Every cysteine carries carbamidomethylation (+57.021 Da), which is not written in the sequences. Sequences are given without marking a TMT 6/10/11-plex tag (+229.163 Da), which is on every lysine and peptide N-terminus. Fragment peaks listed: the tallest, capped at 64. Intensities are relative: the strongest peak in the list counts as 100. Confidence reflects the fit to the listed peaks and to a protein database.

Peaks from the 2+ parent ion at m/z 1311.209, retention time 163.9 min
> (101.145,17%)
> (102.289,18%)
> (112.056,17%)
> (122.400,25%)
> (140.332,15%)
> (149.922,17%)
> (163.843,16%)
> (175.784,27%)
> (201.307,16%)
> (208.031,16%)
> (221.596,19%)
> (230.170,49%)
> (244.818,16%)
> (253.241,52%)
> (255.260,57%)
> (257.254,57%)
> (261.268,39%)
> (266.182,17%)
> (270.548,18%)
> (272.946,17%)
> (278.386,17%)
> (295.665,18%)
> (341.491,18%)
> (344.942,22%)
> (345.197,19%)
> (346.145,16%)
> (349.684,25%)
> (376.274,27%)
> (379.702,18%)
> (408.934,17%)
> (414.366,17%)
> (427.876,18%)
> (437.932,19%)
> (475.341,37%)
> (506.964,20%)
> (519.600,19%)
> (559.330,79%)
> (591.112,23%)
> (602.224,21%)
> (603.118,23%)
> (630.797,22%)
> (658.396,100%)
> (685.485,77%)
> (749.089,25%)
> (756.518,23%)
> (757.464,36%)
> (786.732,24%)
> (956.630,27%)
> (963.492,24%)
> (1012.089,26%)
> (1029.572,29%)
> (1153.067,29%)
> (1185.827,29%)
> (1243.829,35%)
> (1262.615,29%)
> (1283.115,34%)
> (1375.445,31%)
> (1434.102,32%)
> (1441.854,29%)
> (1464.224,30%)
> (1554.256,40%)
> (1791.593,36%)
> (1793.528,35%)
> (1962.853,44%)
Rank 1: DLTVVSNASCTTNCLAPLVK
Reliability: 0.90
Next best: none
Molecular formula: C106[13C]8H195N27[15N]2O36S2
Theoretical neutral mass: 2620.3970 Da
Share of listed intensity explained: 26%
Bonds covered: 9 of 19
Order not fixed by the main ion series: L2-T3, S6-A8, S9-L15, P17-L18
Identified fragments: {"tag ion": 230.17, "b(1)": 345.20, "y(1)": 376.27, "y(2)": 475.34, "b(3)": 559.33, "b(4)": 658.40, "y(4)": 685.49, "y(5)": 756.52, "b(5)": 757.46, "b(8)": 1029.57}

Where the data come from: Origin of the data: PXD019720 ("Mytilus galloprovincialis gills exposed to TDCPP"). The sample was sourced from Mytilus galloprovincialis. Proteins were cut into peptides with trypsin. Analysis was carried out on LTQ Orbitrap Elite.